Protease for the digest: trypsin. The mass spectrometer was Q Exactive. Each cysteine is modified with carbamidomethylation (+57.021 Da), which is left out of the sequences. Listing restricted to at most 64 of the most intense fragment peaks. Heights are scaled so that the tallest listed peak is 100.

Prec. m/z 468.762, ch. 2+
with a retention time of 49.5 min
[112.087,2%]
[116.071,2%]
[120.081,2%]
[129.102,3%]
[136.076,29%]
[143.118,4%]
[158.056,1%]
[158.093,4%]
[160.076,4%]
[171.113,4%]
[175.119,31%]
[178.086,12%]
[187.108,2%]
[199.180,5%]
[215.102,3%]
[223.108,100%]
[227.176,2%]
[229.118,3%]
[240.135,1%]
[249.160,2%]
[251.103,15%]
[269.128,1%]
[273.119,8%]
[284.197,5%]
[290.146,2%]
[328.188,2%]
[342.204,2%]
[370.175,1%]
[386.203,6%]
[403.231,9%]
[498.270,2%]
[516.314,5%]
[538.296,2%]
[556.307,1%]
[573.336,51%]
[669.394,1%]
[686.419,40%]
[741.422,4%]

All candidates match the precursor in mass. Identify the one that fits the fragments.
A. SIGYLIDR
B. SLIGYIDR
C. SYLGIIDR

C (SYLGIIDR). Count the b and y ions that match: 4 for A, 3 for B and 7 for C.

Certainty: near certain
Peak labels:
223.108	a2
573.336	y5
686.419	y6
175.119	y1
136.076	immonium Y
251.103	b2
403.231	y3
273.119	y2-NH3
386.203	y3-NH3
516.314	y4
199.180	int. II-CO
284.197	int. LGI
143.118	int. LG-CO
171.113	int. LG
158.093	y1-NH3
229.118	int. ID
342.204	int. IID
290.146	y2
227.176	int. II
112.087	immonium R-NH3
669.394	y6-NH3
556.307	y5-NH3